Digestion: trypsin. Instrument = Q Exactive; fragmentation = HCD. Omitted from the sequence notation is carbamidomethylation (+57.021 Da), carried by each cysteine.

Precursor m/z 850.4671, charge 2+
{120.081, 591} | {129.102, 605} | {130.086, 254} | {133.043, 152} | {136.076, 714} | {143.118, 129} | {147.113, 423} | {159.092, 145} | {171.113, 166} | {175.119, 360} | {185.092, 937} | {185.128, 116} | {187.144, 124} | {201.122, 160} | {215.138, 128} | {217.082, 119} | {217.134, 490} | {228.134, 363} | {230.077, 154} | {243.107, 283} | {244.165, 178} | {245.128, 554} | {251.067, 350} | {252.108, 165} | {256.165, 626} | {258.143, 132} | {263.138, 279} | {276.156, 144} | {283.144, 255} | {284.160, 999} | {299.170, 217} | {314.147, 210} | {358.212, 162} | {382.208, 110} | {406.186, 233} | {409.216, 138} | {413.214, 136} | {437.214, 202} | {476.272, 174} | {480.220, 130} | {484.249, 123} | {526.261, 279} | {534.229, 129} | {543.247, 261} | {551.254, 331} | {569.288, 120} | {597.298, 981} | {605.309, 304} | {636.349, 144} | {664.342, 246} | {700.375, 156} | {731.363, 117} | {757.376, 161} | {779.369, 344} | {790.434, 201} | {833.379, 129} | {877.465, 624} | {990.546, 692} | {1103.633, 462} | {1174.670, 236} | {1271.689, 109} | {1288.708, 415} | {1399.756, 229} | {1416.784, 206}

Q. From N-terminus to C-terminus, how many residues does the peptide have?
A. Residue count: 16.

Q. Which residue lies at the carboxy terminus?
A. That is lysine (K).

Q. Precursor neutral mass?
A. 1698.920 Da, where the mass equals 2 times (m/z − 1.00728).

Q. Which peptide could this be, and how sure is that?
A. [Acetyl]-AAVQNAIISGKESLEK
Probability correct: 99%

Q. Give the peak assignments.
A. 147.113 -> y1+; 276.156 -> y2+; 476.272 -> y4+; 605.309 -> y5+; 790.434 -> y7+; 877.465 -> y8+; 990.546 -> y9+; 1103.633 -> y10+; 1174.670 -> y11+; 1288.708 -> y12+; 1416.784 -> y13+; 185.092 -> b2+; 284.160 -> b3+; 526.261 -> b5+; 597.298 -> b6+; 129.102 -> y1-H2O+; 130.086 -> y1-NH3+; 258.143 -> y2-H2O+; 1271.689 -> y12-NH3+; 636.349 -> y12-NH3++; 1399.756 -> y13-NH3+; 700.375 -> y13-NH3++; 256.165 -> a3+; 143.118 -> int. AV-CO; 171.113 -> int. AV; 185.128 -> int. AI; 201.122 -> int. IS; 217.082 -> int. ES; 228.134 -> int. VQ; 243.107 -> int. QN; 299.170 -> int. AVQ; 314.147 -> int. QNA; 413.214 -> int. AVQN

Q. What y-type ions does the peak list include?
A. y1, y2, y4, y5, y7, y8, y9, y10, y11, y12 and y13.

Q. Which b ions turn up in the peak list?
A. b2, b3, b5 and b6.

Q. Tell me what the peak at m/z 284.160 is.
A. m/z 284.160, ion b3+, the first 3 residues (AAV), charge 1+.